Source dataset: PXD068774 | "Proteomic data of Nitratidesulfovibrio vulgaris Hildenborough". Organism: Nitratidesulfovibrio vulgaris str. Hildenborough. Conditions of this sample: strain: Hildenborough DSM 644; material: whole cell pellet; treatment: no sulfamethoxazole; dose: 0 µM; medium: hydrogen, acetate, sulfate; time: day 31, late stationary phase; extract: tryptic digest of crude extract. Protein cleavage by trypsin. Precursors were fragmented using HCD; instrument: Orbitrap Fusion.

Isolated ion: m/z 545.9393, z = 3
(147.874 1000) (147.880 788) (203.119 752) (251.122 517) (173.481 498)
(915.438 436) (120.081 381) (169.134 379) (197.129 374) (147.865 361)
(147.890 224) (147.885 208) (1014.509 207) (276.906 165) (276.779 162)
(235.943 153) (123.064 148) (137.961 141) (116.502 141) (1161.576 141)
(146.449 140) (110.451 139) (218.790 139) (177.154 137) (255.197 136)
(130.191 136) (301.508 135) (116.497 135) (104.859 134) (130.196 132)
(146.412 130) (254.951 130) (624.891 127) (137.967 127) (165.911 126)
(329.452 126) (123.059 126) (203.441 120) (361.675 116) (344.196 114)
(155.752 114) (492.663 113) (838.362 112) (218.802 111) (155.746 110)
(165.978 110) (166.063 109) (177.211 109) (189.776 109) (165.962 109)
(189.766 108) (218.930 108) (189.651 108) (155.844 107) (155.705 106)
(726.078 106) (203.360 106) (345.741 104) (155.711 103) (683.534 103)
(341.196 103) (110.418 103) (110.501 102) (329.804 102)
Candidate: FMPVFVTENMVGHK (prob. 90%)
Modified residues: none; Elemental formula: C75H114N18O19S2; Theoretical neutral mass: 1634.7949 Da; Precursor mass error: +0.7 ppm; Matched intensity: 14%; Cleavages seen: 4 of 13; Protein match: Small ribosomal subunit protein uS19 (rpsS, Q72CH6); Organism: Nitratidesulfovibrio vulgaris; Neutral mass: 1634.796 Da; Order not fixed by the main ion series: F1-V4, T7-V11, G12-K14
Peak labels:
* 341.196 = y3 +GHK
* 915.438 = y8
* 1014.509 = y9 +V
* 1161.576 = y10 +F
* 251.122 = a2
* 120.081 = imm F